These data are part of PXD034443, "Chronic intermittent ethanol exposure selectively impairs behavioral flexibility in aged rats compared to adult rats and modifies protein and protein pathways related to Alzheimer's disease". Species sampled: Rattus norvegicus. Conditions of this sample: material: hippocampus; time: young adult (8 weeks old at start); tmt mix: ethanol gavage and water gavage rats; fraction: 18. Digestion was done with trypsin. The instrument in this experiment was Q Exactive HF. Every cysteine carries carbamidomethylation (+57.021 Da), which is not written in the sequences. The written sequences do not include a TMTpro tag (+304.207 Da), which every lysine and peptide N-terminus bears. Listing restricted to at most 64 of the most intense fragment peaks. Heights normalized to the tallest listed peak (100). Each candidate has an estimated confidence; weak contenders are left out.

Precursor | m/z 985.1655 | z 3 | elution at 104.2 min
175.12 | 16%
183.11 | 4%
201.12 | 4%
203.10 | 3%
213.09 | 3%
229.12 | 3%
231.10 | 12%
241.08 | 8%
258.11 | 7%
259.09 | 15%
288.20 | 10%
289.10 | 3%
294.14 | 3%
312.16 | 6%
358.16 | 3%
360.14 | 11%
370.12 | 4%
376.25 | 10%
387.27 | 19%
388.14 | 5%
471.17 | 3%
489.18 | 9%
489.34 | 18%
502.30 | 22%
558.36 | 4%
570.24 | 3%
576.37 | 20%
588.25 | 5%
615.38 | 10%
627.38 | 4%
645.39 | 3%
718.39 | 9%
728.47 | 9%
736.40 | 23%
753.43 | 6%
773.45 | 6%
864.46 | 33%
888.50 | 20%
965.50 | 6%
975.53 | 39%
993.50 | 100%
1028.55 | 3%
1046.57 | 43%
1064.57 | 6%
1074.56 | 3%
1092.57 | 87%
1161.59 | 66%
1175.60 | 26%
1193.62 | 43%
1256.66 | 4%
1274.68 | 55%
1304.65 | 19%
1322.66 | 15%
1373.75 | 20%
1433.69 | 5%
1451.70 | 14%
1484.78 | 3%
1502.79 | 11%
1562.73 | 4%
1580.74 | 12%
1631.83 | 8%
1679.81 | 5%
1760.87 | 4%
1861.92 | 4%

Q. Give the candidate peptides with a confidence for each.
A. ALSCQEVTEEEVLDASCLLDVLR
Confidence in the match: 0.99
Close rivals: -

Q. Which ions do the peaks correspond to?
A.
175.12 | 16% y1
183.11 | 4% internal-LS-18
201.12 | 4% internal-LS
203.10 | 3% internal-TE-28
213.09 | 3% internal-TE-18
229.12 | 3% internal-EV
231.10 | 12% internal-TE
241.08 | 8% internal-EE-18
258.11 | 7% internal-QE
259.09 | 15% internal-EE
288.20 | 10% y2
289.10 | 3% internal-CQ
294.14 | 3% ?
312.16 | 6% ?
358.16 | 3% internal-EEV
360.14 | 11% internal-TEE
370.12 | 4% internal-EEE-18
376.25 | 10% b1
387.27 | 19% y3
388.14 | 5% internal-EEE
471.17 | 3% ?
489.18 | 9% internal-TEEE
489.34 | 18% b2
502.30 | 22% y4
558.36 | 4% b3-18
570.24 | 3% ?
576.37 | 20% b3
588.25 | 5% ?
615.38 | 10% y5
627.38 | 4% ?
645.39 | 3% ?
718.39 | 9% b4-18
728.47 | 9% y6
736.40 | 23% b4
753.43 | 6% ?
773.45 | 6% ?
864.46 | 33% b5
888.50 | 20% y7
965.50 | 6% a6
975.53 | 39% y8
993.50 | 100% b6
1028.55 | 3% y9-18
1046.57 | 43% y9
1064.57 | 6% a7
1074.56 | 3% b7-18
1092.57 | 87% b7
1161.59 | 66% y10
1175.60 | 26% b8-18
1193.62 | 43% b8
1256.66 | 4% y11-18
1274.68 | 55% y11
1304.65 | 19% b9-18
1322.66 | 15% b9
1373.75 | 20% y12
1433.69 | 5% b10-18
1451.70 | 14% b10
1484.78 | 3% y13-18
1502.79 | 11% y13
1562.73 | 4% b11-18
1580.74 | 12% b11
1631.83 | 8% y14
1679.81 | 5% b12
1760.87 | 4% y15
1861.92 | 4% y16

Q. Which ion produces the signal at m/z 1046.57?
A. Ion: y9. m/z: 1046.57. Corresponds to the last 9 residues (ASCLLDVLR), charge 1+.

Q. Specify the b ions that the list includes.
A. b1, b2, b3, b4, b5, b6, b7, b8, b9, b10, b11 and b12.

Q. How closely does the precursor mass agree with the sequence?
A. We calculate m/z 985.1654, so the error is +0.1 ppm.